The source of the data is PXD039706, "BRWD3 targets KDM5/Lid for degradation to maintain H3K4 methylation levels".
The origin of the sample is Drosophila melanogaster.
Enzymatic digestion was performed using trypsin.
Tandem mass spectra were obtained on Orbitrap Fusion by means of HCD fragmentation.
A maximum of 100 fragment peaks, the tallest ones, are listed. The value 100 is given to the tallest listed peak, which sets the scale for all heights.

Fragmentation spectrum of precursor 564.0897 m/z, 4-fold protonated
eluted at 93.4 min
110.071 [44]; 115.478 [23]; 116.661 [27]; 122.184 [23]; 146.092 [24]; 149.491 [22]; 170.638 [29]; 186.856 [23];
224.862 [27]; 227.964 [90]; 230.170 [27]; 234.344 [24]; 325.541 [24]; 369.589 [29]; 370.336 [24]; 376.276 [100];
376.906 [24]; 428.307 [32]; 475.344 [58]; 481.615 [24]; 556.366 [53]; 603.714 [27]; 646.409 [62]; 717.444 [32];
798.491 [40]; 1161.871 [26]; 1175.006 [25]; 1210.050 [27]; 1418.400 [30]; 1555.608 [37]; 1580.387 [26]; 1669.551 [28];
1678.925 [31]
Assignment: (tmt)-VVQLEQQLQQLAGNVK(tmt) [90%]
PTMs: a TMT 6/10/11-plex tag on the N-terminus and a TMT 6/10/11-plex tag on K16
Theoretical neutral mass: 2252.3258 Da
Share of listed intensity explained: 35%
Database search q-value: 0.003
Precursor neutral mass: 2252.330 Da
Labelled peaks: 376.276 -> y1, 646.409 -> y4, 475.344 -> y2, 556.366 -> b3, 798.491 -> b5, 428.307 -> b2, 717.444 -> y5, 230.170 -> cleaved tag